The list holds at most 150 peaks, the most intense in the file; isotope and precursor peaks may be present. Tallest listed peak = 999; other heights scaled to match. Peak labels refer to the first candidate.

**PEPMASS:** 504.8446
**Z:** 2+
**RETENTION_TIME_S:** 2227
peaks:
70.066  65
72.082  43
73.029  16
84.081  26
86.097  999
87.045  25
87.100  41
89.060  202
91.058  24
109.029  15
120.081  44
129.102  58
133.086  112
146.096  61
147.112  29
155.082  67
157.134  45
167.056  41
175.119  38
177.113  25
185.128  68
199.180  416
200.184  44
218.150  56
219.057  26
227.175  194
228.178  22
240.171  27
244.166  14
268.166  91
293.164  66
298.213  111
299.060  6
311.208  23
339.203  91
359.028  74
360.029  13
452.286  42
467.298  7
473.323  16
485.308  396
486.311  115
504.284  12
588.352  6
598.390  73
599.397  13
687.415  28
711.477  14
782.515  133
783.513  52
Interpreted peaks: [(147.112, "y1 +K"), (218.150, "y2 +A"), (485.308, "y5 +PGI"), (598.390, "y6 +L"), (711.477, "y7 +L"), (782.515, "y8 +A"), (227.175, "b2 +LL"), (298.213, "b3 +A"), (129.102, "y1-H2O"), (199.180, "a2"), (155.082, "internal PG"), (157.134, "internal LA-CO"), (185.128, "internal LA"), (268.166, "internal LPG"), (339.203, "internal PGIA"), (70.066, "immonium P"), (84.081, "immonium K-NH3"), (86.097, "immonium L/I"), (87.100, "immonium L/I 13C"), (200.184, "a2 13C"), (228.178, "b2 13C"), (486.311, "y5 13C"), (599.397, "y6 13C"), (783.513, "y8 13C")]
Hits:
#1 LLALLPGIAK | confident, 99%
Modifications: none | Elemental formula: C49H89N11O11 | Error: +0.3 ppm | Backbone bonds with an ion: 6 of 9 | Order taken from the database: P6-I8

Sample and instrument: Source organism: Leishmania mexicana MHOM/GT/2001/U1103. Experimental condition: run type: fraction series; time: promastigote stage; material: deflagellated cell bodies; extract: detergent-soluble (1% octylglucoside supernatant); fraction: gel slice 3. Protein cleavage by trypsin. Which instrument? Q Exactive.